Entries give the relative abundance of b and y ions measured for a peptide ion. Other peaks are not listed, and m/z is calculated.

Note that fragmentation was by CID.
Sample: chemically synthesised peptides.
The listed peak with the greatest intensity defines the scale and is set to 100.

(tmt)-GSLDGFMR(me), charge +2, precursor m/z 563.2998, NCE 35
189.135	8	y1
287.192	3	b1
320.175	2	y2
374.224	4	b2
467.243	1	y3
487.308	5	b3
524.265	100	y4
602.335	99	b4
639.292	3	y5
659.356	11	b5
752.376	3	y6
806.425	30	b6
839.408	3	y7
937.465	22	b7

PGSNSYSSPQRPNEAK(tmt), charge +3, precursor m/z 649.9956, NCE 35
224.160	1	y2(2+)
242.114	3	b3
356.156	6	b4
376.276	4	y1
394.229	2	y5(2+)
443.188	3	b5
447.313	9	y2
472.280	10	y6(2+)
536.309	3	y7(2+)
576.355	5	y3
581.268	8	b11(2+)
584.835	56	y8(2+)
606.252	5	b6
628.351	39	y9(2+)
629.794	3	b12(2+)
671.867	93	y10(2+)
686.816	1	b13(2+)
690.398	1	y4
693.284	2	b7
751.337	3	b14(2+)
753.399	100	y11(2+)
780.316	2	b8
786.856	2	b15(2+)
787.451	27	y5
796.915	66	y12(2+)
853.937	27	y13(2+)
897.453	41	y14(2+)
925.963	46	y15(2+)

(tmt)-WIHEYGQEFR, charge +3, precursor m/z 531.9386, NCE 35
175.119	3	y1
318.659	3	y5(2+)
322.187	46	y2
333.700	58	b3(2+)
398.221	100	b4(2+)
400.190	4	y6(2+)
416.250	26	b1
451.230	6	y3
464.712	6	y7(2+)
479.753	27	b5(2+)
508.264	13	b6(2+)
572.293	17	b7(2+)
579.289	7	y4
589.783	3	y9(2+)
636.310	82	y5
666.393	24	b3
710.348	6	b9(2+)
795.435	7	b4
799.373	56	y6
928.416	25	y7
958.498	1	b5
1015.520	1	b6

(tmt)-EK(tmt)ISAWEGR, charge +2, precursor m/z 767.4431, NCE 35
232.140	36	y2
359.213	13	b1
361.183	5	y3
458.797	15	b4(2+)
494.316	31	b5(2+)
547.262	14	y4
587.355	42	b6(2+)
588.340	85	y8(2+)
618.299	17	y5
651.877	86	b7(2+)
680.387	54	b8(2+)
705.331	38	y6
716.471	43	b2
818.416	26	y7
829.555	29	b3
916.587	21	b4
987.624	29	b5
1173.703	26	b6
1175.673	25	y8
1302.746	100	b7
1359.767	37	b8

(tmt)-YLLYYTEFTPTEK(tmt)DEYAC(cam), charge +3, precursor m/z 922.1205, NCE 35
413.149	5	y3
506.318	1	b2
542.192	1	y4
572.263	1	y7(2+)
619.402	4	b3
657.218	5	y5
671.313	27	y9(2+)
721.837	11	y10(2+)
782.465	10	b4
795.371	7	y11(2+)
859.893	4	y12(2+)
910.417	4	y13(2+)
945.528	8	b5
991.948	2	y14(2+)
1014.476	8	y6
1046.576	6	b6
1054.571	33	b13(2+)
1112.085	9	b14(2+)
1143.519	2	y7
1175.619	15	b7
1176.606	47	b15(2+)
1244.567	2	y8
1258.138	100	b16(2+)
1293.656	53	b17(2+)
1322.687	8	b8
1341.619	22	y9
1423.735	13	b9
1442.667	5	y10

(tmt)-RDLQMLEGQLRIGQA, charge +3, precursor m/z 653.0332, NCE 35
251.153	23	b2(2+)
307.695	6	b3(2+)
329.206	3	y6(2+)
371.724	23	b4(2+)
386.271	3	b1
388.219	3	y4
437.244	54	b5(2+)
486.267	3	y9(2+)
493.786	57	b6(2+)
501.298	14	b2
542.809	3	y10(2+)
544.320	40	y5
558.308	86	b7(2+)
586.818	37	b8(2+)
608.329	26	y11(2+)
614.382	34	b3
657.404	11	y6
707.390	26	b10(2+)
742.441	17	b4
785.463	37	y7
786.414	14	y14(2+)
841.982	14	b12(2+)
842.484	100	y8
870.493	20	b13(2+)
873.481	17	b5
934.522	9	b14(2+)
971.527	54	y9
986.565	9	b6
1084.611	20	y10
1115.608	6	b7
1215.651	6	y11
1456.794	6	y13

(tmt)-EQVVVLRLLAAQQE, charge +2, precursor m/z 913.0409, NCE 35
359.213	17	b1
487.271	25	b2
527.335	12	b7(2+)
546.252	4	y5
570.840	4	y10(2+)
583.877	8	b8(2+)
586.340	33	b3
640.419	25	b9(2+)
659.336	4	y6
669.909	8	y12(2+)
675.937	33	b10(2+)
685.408	42	b4
711.456	33	b11(2+)
733.938	8	y13(2+)
772.420	12	y7
775.485	58	b12(2+)
784.477	62	b5
839.514	100	b13(2+)
897.561	17	b6
928.521	12	y8
1041.605	25	y9
1053.662	12	b7
1140.674	21	y10
1166.746	12	b8
1239.742	33	y11
1279.830	21	b9
1338.810	12	y12
1350.867	21	b10
1421.904	17	b11
1466.869	12	y13
1549.963	8	b12

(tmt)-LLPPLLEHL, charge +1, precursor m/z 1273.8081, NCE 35
456.338	10	b2
511.287	2	y4
553.391	3	b3
624.372	1	y5
721.424	7	y6
763.528	11	b5
818.477	100	y7
876.612	16	b6
931.561	19	y8
1005.655	30	b7
1142.714	42	b8

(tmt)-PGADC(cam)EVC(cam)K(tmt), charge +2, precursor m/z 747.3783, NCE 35
327.223	3	b1
376.276	41	y1
382.712	2	y4(2+)
384.244	7	b2
455.282	12	b3
462.728	8	y5(2+)
520.241	1	y6(2+)
536.306	19	y2
555.760	11	y7(2+)
570.308	71	b4
584.270	12	y8(2+)
635.375	38	y3
730.339	100	b5
764.417	7	y4
859.382	20	b6
924.448	49	y5
958.450	12	b7
1039.475	15	y6
1110.512	12	y7
1118.481	10	b8
1167.534	7	y8

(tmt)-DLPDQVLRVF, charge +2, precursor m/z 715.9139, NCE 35
265.155	1	y2
345.197	49	b1
421.256	4	y3
458.281	29	b2
534.340	6	y4
555.334	2	b3
583.840	76	b8(2+)
633.408	51	y5
670.361	100	b4
761.467	85	y6
798.419	18	b5
876.494	4	y7
897.488	19	b6
973.547	45	y8
1010.572	9	b7
1086.631	34	y9

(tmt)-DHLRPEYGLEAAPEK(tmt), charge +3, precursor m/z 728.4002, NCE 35
301.689	9	y3(2+)
345.197	22	b1
376.276	24	y1
424.751	2	b5(2+)
482.256	3	b2
489.272	11	b6(2+)
505.318	7	y2
570.804	1	b7(2+)
595.340	4	b3
599.314	8	b8(2+)
602.371	84	y3
603.832	35	y9(2+)
655.856	17	b9(2+)
668.353	2	y10(2+)
673.408	20	y4
716.880	9	y11(2+)
720.378	40	b10(2+)
744.445	16	y5
751.441	2	b4
755.896	62	b11(2+)
791.415	100	b12(2+)
794.930	3	y12(2+)
839.941	5	b13(2+)
851.472	6	y13(2+)
873.488	6	y6
904.462	13	b14(2+)
920.002	57	y14(2+)
977.537	9	b6
1043.593	2	y8
1140.600	1	b7
1197.621	1	b8
1206.657	4	y9
1310.705	1	b9
1432.752	2	y11
1581.822	4	b12

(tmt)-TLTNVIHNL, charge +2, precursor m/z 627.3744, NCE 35
246.145	4	y2
331.218	1	b1
383.204	33	y3
444.302	2	b2
496.288	10	y4
504.806	91	b7(2+)
545.350	2	b3
561.827	53	b8(2+)
595.356	2	y5
659.393	11	b4
758.461	43	b5
871.545	100	b6
1008.604	7	b7

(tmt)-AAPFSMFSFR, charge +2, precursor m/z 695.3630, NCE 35
301.207	46	b1
322.187	3	y2
344.168	17	y5(2+)
372.244	48	b2
409.219	4	y3
469.297	2	b3
556.288	5	y4
616.366	11	b4
703.398	19	b5
774.360	7	y6
834.438	32	b6
921.429	5	y7
981.507	21	b7
1018.482	100	y8
1068.539	16	b8
1089.519	40	y9
1215.607	8	b9